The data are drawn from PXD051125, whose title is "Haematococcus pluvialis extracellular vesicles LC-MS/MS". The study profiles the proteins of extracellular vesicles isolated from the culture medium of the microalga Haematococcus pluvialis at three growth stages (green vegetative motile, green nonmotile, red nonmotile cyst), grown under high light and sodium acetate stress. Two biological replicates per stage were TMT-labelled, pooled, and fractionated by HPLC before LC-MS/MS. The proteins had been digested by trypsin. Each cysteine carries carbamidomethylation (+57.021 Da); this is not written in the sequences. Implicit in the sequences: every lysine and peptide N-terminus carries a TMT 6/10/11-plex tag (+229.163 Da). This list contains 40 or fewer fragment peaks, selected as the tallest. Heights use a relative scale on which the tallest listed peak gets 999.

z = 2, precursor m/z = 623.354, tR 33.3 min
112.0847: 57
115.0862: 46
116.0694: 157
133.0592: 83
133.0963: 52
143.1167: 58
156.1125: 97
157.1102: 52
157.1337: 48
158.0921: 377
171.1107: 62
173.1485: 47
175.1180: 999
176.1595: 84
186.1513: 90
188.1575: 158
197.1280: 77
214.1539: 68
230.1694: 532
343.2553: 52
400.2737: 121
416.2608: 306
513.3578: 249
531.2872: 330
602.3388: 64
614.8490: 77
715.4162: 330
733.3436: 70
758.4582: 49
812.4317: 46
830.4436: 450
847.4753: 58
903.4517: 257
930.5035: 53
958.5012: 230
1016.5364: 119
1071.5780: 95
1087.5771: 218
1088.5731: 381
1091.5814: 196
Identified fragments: [(175.1180, "y1 +R"), (416.2608, "y3 +QL"), (531.2872, "y4 +D"), (733.3436, "y6 +SD"), (903.4517, "y8 +GL"), (343.2553, "b1 +L"), (400.2737, "b2 +G"), (513.3578, "b3 +L"), (715.4162, "b5 +SD"), (830.4436, "b6 +D"), (958.5012, "b7 +Q"), (1071.5780, "b8 +L"), (158.0921, "y1-NH3"), (812.4317, "b6-H2O"), (930.5035, "a7"), (143.1167, "int(GL-CO)"), (171.1107, "int(GL)"), (230.1694, "intact tag")]
Putative peptide: LGLSDDQLR (very high, 99%)
Molecular formula: C50[13C]4H93N14[15N]O18 | Calculated mass: 1244.6928 Da | Explained intensity: 67% | Cleavages seen: 7 of 8 | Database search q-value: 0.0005 | Neutral mass: 1244.693 Da | Residues whose order the peaks leave open: S4-D5